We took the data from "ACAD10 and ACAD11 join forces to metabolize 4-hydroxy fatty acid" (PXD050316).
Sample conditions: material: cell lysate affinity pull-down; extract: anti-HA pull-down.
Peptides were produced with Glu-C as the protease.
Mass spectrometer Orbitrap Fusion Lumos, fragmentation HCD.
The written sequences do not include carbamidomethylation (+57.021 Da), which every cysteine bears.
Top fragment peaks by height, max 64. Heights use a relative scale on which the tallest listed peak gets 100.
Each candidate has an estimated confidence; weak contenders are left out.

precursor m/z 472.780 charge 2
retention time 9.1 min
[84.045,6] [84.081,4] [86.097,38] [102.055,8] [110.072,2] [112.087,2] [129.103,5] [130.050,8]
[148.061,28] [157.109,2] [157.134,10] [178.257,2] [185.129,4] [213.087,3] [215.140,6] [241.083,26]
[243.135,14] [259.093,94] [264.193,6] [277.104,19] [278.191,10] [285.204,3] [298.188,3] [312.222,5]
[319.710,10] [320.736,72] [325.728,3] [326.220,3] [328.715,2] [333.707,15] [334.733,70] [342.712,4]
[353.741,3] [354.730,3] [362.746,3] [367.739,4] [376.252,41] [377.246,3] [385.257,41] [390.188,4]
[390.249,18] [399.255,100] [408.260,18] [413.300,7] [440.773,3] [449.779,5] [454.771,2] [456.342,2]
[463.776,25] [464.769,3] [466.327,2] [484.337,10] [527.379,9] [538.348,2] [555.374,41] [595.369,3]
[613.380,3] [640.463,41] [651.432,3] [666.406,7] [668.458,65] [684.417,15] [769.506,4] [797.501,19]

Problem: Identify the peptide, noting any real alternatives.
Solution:
* RKKAAIEE (99%)

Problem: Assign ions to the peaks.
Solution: immonium E-H2O at 84.05, immonium K-NH3 at 84.08, immonium L/I at 86.10, immonium E at 102.06, immonium R-NH3 at 112.09, y1-H2O at 130.05, y1 at 148.06, internal AI-CO at 157.13, internal AI at 185.13, internal IE-CO at 215.14, internal IE at 243.14, y2-H2O at 259.09, y2 at 277.10, b5++ at 278.19, b2 at 285.20, b6-H2O++ at 325.73, b6-NH3++ at 326.22, b6++ at 334.73, y3 at 390.19, b7-H2O++ at 390.25, b7++ at 399.26, b3 at 413.30, a4 at 456.34, parent-H2O++ at 463.78, b4-H2O at 466.33, b4 at 484.34, a5 at 527.38, b5-NH3 at 538.35, b5 at 555.37, a6 at 640.46, b6-NH3 at 651.43, b6 at 668.46, a7 at 769.51, b7 at 797.50

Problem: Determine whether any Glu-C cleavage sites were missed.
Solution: 1 found, after E7.

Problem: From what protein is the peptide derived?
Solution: Nucleolar protein 12 (NOL12, Q9UGY1), residues 41 to 48.